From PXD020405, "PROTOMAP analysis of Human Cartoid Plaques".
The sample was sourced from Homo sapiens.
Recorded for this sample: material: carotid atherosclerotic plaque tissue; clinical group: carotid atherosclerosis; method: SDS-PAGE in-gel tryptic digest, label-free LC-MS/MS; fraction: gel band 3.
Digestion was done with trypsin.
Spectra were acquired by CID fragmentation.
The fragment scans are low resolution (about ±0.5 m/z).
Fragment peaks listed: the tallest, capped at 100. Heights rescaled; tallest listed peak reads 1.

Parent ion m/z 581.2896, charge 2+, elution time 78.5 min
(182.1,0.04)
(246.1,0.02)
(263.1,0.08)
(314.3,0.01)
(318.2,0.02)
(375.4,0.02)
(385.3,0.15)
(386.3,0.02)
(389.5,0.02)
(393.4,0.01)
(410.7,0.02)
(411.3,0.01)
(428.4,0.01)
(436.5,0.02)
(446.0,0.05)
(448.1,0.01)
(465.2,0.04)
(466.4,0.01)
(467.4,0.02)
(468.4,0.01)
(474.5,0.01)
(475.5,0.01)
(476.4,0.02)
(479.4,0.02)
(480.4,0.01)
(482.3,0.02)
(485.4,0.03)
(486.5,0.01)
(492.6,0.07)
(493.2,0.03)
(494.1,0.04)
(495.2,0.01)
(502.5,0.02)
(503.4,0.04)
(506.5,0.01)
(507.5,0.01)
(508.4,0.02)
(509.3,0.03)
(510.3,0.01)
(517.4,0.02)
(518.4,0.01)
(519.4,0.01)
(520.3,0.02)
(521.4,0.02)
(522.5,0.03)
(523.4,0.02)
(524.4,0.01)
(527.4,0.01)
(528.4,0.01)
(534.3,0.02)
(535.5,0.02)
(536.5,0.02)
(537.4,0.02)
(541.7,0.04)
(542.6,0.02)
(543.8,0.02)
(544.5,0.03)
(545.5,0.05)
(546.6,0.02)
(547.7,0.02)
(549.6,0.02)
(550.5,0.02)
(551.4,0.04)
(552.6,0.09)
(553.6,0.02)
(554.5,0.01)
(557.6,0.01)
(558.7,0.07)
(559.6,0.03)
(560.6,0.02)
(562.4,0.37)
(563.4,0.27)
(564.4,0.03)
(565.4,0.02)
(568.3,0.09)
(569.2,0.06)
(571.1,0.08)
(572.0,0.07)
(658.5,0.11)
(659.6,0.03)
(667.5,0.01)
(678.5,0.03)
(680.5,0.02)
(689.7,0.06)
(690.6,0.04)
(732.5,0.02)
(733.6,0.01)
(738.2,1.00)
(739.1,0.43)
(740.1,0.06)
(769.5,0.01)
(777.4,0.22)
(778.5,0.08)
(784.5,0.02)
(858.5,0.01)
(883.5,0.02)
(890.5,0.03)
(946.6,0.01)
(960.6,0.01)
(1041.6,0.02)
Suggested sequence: C[Propionamide]PLPGTEAFR
Confidence: very weak, 30%
Measured neutral mass: 1160.565 Da
Fragment ions: 385.3 b3, 386.3 b3 isotope, 522.5 y4, 777.4 y7, 778.5 y7 isotope, 890.5 y8